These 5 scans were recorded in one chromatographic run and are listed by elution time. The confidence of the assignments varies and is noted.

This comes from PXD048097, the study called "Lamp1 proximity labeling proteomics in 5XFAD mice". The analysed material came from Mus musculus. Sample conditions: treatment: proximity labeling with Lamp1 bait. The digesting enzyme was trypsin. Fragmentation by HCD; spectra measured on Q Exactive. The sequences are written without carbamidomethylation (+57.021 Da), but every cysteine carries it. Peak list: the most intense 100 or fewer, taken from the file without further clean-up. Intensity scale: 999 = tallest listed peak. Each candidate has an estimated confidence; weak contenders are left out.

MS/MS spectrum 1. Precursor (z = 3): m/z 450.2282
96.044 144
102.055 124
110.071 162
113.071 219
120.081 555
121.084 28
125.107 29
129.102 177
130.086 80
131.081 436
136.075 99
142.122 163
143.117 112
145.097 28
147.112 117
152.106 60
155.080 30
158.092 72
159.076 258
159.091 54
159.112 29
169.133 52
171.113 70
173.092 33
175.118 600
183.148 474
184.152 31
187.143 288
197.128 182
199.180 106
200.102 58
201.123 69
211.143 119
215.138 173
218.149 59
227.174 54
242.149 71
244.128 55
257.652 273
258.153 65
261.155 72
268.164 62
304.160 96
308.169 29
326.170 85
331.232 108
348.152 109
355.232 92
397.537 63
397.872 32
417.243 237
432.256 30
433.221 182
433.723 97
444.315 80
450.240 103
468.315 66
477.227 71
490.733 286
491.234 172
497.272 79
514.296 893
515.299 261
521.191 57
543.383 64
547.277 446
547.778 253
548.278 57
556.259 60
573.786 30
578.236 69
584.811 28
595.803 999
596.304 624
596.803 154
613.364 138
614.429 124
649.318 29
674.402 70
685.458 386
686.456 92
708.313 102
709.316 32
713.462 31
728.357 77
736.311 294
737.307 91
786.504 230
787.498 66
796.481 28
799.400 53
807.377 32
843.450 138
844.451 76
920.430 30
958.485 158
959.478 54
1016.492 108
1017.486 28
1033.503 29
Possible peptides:
- GTPLDTEVPLER with a sodium ion in place of a proton (+21.982 Da) (unlocalised)	90%
Explained peaks: y1 = 175.118; y2 = 304.160; y3 = 417.243; y4 = 514.296; y4++ = 257.652; y5 = 613.364; y7 = 843.450; y8++ = 490.733; y9++ = 547.277; y10++ = 595.803; y10+++ = 397.537; b2 = 159.076; b7 = 736.311; y1-NH3 = 158.092; y4-NH3 = 497.272; a2 = 131.081; a7 = 708.313; int. VP-CO = 169.133; int. PL-CO = 183.148; int. VP = 197.128; int. PL = 211.143; int. EVP = 326.170; int. PLD[Cation:Na] = 348.152; imm(E) = 102.055; int. PL-CO M+1 = 184.152; y4++ M+1 = 258.153; y10+++ M+1 = 397.872; y8++ M+1 = 491.234; y4 M+1 = 515.299; y9++ M+1 = 547.778; y9++ M+2 = 548.278; y10++ M+1 = 596.304; y10++ M+2 = 596.803; a7 M+1 = 709.316; y7 M+1 = 844.451

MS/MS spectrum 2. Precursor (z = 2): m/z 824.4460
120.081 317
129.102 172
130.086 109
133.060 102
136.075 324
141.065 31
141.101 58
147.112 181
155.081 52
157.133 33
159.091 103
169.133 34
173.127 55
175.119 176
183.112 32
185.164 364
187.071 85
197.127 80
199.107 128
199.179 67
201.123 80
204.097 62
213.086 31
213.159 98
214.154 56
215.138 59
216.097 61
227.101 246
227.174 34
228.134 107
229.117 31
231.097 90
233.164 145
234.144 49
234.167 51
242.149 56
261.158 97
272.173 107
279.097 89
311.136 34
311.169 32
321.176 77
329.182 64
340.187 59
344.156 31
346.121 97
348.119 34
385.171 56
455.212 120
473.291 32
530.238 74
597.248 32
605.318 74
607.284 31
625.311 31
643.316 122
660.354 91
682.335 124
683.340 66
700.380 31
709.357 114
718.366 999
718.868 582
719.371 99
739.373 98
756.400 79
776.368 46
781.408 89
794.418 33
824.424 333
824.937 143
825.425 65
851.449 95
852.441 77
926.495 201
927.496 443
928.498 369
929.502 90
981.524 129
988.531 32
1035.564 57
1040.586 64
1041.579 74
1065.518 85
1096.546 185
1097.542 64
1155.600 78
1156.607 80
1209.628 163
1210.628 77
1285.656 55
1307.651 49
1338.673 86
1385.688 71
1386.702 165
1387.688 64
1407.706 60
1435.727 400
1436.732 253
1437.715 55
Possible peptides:
- LVPELDTVVPLESSK and a sodium ion in place of a proton (+21.982 Da), position not fixed by the fragments	90%
Explained peaks: y1 = 147.112; y2 = 234.144; y3 = 321.176; y6 = 682.335; y7 = 781.408; y9 = 981.524; y10 = 1096.546; y11 = 1209.628; y11++ = 605.318; y12 = 1338.673; y13 = 1435.727; y13++ = 718.366; b2 = 213.159; y1-H2O = 129.102; y1-NH3 = 130.086; y13-H2O++ = 709.357; a2 = 185.164; int. PEL = 340.187; int. PELD = 455.212; y6 M+1 = 683.340; y13++ M+1 = 718.868; y13++ M+2 = 719.371; y10 M+1 = 1097.542; y11 M+1 = 1210.628; y13 M+1 = 1436.732

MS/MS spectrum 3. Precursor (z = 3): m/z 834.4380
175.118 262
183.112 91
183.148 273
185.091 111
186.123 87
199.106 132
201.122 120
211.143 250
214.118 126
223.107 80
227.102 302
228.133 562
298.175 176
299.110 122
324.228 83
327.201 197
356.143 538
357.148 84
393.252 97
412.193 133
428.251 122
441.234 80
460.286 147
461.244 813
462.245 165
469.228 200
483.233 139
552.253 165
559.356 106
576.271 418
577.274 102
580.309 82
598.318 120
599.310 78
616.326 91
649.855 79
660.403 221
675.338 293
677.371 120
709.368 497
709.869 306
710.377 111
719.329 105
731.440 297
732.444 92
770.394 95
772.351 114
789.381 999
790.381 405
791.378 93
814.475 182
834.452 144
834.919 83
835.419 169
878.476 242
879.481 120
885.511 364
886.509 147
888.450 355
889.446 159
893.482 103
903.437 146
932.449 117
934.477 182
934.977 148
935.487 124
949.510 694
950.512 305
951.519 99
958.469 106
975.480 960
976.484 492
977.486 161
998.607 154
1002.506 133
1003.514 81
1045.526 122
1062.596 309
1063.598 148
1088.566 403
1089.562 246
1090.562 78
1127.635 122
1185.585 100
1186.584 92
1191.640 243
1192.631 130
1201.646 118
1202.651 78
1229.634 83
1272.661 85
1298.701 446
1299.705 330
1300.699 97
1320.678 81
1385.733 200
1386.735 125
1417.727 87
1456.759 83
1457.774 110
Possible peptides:
- LNVTSTW[Oxidation]NLASPLLSVNVDGTQR	75%
- something else	25%
Explained peaks: y1 = 175.118; y4 = 461.244; y5 = 576.271; y6 = 675.338; y7 = 789.381; y8 = 888.450; y9 = 975.480; y10 = 1088.566; y11 = 1201.646; y12 = 1298.701; y12++ = 649.855; y13 = 1385.733; y14 = 1456.759; b2 = 228.133; b3 = 327.201; b4 = 428.251; b6 = 616.326; b8 = 932.449; b9 = 1045.526; y7-NH3 = 772.351; y17-H2O++ = 934.477; b6-H2O = 598.318; b11-H2O = 1185.585; int. VT-H2O = 183.112; int. PL-CO = 183.148; int. SP = 185.091; int. NV-CO = 186.123; int. VT = 201.122; int. PL = 211.143; int. NV = 214.118; int. SPL = 298.175; int. PLL = 324.228; y4 M+1 = 462.245; y5 M+1 = 577.274; y7 M+1 = 790.381; y7 M+2 = 791.378; y8 M+1 = 889.446; y17-H2O++ M+1 = 934.977; y17-H2O++ M+2 = 935.487; y9 M+1 = 976.484; y9 M+2 = 977.486; y10 M+1 = 1089.562; y10 M+2 = 1090.562; b11-H2O M+1 = 1186.584; y11 M+1 = 1202.651; y12 M+1 = 1299.705; y12 M+2 = 1300.699; y13 M+1 = 1386.735; y14 M+1 = 1457.774

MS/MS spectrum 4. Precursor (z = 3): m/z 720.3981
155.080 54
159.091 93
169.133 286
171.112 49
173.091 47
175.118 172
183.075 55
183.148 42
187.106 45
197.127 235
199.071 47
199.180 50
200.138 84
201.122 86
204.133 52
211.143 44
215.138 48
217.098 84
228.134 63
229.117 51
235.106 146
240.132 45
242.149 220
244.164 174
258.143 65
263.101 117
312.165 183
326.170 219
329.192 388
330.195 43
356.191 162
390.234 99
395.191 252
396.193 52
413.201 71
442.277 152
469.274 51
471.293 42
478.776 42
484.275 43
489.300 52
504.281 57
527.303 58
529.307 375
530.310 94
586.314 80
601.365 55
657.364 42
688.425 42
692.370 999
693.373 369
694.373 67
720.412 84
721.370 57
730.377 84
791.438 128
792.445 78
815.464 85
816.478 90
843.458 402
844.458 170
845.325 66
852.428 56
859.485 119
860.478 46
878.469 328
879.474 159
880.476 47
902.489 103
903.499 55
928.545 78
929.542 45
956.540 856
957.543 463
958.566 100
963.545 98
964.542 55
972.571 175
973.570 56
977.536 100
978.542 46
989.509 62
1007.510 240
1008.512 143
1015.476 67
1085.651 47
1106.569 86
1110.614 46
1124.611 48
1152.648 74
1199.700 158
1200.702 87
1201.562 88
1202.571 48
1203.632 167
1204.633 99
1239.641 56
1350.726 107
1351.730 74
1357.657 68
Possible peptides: no peptide assigned

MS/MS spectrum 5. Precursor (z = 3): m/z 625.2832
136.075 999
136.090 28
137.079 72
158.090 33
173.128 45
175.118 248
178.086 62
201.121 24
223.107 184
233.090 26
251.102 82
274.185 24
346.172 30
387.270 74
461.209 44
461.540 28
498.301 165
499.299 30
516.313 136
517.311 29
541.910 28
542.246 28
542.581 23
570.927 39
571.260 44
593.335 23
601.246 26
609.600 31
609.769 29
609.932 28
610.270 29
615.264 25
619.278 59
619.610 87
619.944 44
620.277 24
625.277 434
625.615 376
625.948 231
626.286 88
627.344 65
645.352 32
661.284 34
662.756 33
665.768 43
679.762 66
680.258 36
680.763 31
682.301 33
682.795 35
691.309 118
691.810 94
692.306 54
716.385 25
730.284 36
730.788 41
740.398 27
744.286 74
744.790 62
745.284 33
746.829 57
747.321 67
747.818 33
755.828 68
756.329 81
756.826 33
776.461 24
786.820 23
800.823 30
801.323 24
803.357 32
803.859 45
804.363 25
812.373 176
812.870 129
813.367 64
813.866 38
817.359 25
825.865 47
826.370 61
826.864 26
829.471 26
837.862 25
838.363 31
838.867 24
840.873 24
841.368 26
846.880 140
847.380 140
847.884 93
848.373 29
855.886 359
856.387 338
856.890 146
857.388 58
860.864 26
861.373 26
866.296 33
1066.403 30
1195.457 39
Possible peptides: no reliable match